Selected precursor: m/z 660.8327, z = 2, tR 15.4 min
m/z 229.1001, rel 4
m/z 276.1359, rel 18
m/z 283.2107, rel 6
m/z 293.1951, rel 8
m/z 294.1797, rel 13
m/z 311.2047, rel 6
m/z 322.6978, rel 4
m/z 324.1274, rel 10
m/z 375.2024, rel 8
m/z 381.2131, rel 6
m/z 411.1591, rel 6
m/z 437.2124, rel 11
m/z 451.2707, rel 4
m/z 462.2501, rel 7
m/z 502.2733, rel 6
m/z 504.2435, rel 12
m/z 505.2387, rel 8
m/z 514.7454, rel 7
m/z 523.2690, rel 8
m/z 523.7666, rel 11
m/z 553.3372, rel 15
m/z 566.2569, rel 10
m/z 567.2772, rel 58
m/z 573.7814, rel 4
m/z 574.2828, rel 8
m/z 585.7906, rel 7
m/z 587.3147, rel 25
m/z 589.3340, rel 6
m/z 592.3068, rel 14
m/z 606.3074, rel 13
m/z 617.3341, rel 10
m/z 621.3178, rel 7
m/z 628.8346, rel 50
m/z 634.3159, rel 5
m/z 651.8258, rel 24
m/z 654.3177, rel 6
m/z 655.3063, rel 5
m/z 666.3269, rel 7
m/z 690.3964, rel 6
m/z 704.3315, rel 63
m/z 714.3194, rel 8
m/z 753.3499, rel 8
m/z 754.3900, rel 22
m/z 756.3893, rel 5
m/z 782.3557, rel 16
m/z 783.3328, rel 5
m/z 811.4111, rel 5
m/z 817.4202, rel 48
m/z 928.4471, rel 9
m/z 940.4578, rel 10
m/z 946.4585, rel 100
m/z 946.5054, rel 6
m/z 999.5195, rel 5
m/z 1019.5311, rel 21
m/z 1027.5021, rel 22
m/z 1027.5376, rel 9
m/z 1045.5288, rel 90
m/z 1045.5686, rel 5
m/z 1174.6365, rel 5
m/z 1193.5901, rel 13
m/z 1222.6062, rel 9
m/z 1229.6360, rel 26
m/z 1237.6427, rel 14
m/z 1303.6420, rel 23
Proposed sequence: M[+15.9949]KVELHGESFK, 0.99
Elemental formula: C58H93N15O18S
Precursor mass error: -2.7 ppm
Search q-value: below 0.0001
Order not shown by the fragments: F10-K11
Fragment assignments:
mz,ion
294.1797,y2
381.2131,y3
567.2772,y5
704.3315,y6
817.4202,y7
946.4585,y8
1045.5288,y9
523.2690,y9^2
587.3147,y10^2
276.1359,b2
375.2024,b3
504.2435,b4
617.3341,b5
754.3900,b6
811.4111,b7
940.4578,b8
928.4471,y8-H2O
311.2047,b3-CH4SO
553.3372,b5-CH4SO
690.3964,b6-CH4SO
505.2387,b9-H2O^2
589.3340,a5
628.8346,prec-CH4SO^2
651.8258,prec-H2O^2
324.1274,internal HGE
411.1591,internal HGES
437.2124,internal ELHG

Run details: The digest was prepared with trypsin. The measurements were made on timsTOF Pro.